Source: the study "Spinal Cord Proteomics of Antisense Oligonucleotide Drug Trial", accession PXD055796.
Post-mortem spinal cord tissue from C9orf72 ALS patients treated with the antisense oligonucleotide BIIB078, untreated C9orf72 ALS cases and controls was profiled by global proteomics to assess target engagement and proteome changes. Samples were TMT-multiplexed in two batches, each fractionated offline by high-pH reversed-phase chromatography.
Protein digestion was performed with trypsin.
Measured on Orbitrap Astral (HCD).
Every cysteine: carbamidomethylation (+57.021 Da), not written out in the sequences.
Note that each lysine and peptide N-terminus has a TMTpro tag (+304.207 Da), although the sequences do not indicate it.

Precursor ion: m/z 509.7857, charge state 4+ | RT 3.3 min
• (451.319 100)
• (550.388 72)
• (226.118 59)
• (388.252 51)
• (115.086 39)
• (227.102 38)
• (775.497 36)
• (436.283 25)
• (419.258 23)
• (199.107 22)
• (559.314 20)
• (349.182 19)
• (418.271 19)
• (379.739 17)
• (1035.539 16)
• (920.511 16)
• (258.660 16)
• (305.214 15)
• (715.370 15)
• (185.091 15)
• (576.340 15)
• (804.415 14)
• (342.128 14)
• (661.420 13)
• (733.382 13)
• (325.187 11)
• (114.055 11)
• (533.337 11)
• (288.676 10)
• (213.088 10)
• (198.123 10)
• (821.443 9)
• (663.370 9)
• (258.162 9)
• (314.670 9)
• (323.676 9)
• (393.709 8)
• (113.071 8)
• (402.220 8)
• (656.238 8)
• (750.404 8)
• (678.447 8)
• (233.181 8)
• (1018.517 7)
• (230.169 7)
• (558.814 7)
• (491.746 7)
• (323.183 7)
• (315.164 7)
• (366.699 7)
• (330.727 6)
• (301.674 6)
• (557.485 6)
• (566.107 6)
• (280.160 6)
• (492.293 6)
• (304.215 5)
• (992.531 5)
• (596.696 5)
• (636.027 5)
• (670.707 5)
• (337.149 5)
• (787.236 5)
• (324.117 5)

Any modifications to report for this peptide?
Yes, report citrullination on R2.

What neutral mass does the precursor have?
By the relation M = (m/z − 1.00728) × 4, M is 2035.114 Da.

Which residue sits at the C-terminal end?
That is lysine (K).

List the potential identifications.
NR[Deamidated]SSAVDPEPQVK [fairly high, 90%]

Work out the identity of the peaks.
185.091 int DP-28, 198.123 int PQ-28, 199.107 int PE-28, 213.088 int DP, 226.118 int PQ, 227.102 int PE, 280.160 b2-17^2+, 288.676 b2^2+, 305.214 whole tag, 323.183 b3-18^2+, 323.676 b3-17^2+, 324.117 int DPE-18, 325.187 int PQV, 342.128 int DPE, 366.699 b4-18^2+, 379.739 y4-17^2+, 388.252 y4^2+, 402.220 b5-18^2+, 419.258 b1, 451.319 y1, 492.293 y6-18^2+, 550.388 y2, 558.814 y7^2+, 559.314 b2-17, 576.340 b2, 661.420 y3-17, 663.370 b3, 678.447 y3, 733.382 b4-17, 750.404 b4, 775.497 y4, 804.415 b5-17, 821.443 b5, 920.511 b6, 1018.517 b7-17, 1035.539 b7

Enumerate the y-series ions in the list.
y1, y2, y3, y4 and y7.